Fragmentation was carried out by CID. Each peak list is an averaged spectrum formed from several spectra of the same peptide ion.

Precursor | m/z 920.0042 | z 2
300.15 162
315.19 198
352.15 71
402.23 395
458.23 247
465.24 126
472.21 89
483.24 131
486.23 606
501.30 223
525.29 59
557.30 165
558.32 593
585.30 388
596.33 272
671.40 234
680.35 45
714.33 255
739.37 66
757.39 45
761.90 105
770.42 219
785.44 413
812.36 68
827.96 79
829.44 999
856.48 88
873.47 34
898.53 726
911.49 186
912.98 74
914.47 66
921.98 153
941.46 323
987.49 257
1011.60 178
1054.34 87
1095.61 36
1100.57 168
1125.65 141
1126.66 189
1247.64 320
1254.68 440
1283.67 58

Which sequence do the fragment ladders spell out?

The neutral mass calculated from the precursor m/z 920.0042 and charge 2+ is 1837.994 Da.

y fragments, read from the C-terminus, starting with one water and one proton (19.018):
y? 315.19: +296.17 = an open gap
y? 402.23: +87.04 = S
y? 501.30: +99.07 = V
y? 558.32: +57.02 = G
y? 671.40: +113.08 = L/I
y? 785.44: +114.04 = N
y? 898.53: +113.09 = L/I
y? 1011.60: +113.07 = L/I
y? 1125.65: +114.05 = N
y? 1254.68: +129.03 = E
Remainder from the last y ion to MH+: 584.32 = an open gap

b series read N-terminus first; origin at a proton (1.007):
b? 300.15: +299.14 = an open gap
b? 486.23: +186.08 = W
b? 585.30: +99.07 = V
b? 714.33: +129.03 = E
b? 941.46: +227.13 = a gap, perhaps A + R, or L/I + N, or Q + V

What the steps support is [299.14 Da]WVENLLNLGVS[296.17 Da]; they leave the rest open. I and L are not distinguished.

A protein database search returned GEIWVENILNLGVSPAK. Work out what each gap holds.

The gap of 299.14 is GEI, calculated 299.148.
The gap of 296.17 is PAK, calculated 296.185.
The whole peptide comes to 1837.994 Da, against 1837.994 measured.

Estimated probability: 99%
Annotated peaks: 300.15 is b3, 315.19 is y3, 402.23 is y4, 458.23 is a4, 486.23 is b4, 501.30 is y5, 557.30 is a5, 558.32 is y6, 585.30 is b5, 671.40 is y7, 714.33 is b6, 761.90 is y14-NH3^2, 770.42 is y14^2, 785.44 is y8, 898.53 is y9, 941.46 is b8, 1011.60 is y10, 1125.65 is y11, 1126.66 is y11 iso1, 1254.68 is y12